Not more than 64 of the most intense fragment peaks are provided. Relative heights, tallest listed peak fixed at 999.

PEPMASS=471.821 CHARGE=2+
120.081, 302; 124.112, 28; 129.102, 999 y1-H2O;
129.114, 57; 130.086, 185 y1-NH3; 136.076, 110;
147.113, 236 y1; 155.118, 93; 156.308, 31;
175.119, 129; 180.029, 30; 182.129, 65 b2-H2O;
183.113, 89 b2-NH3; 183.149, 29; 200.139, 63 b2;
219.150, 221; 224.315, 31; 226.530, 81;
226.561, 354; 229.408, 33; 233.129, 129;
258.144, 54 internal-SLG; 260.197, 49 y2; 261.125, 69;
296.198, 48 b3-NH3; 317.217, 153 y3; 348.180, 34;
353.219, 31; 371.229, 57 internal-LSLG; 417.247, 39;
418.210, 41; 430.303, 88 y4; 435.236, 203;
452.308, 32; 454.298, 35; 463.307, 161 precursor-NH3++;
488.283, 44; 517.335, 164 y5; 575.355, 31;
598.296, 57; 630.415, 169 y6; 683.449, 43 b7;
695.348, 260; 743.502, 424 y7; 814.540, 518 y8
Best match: KALLSLGLK, probability 99%
Molecular formula: C44H83N11O11; Theoretical neutral mass: 941.6274 Da; Matched intensity: 58%; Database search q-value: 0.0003; Stretches of unproven order: none

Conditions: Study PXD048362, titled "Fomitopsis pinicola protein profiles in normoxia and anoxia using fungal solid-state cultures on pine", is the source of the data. Taxonomy: Fomitopsis pinicola. enzyme=trypsin. Mass spectrometer used: Orbitrap Exploris 480.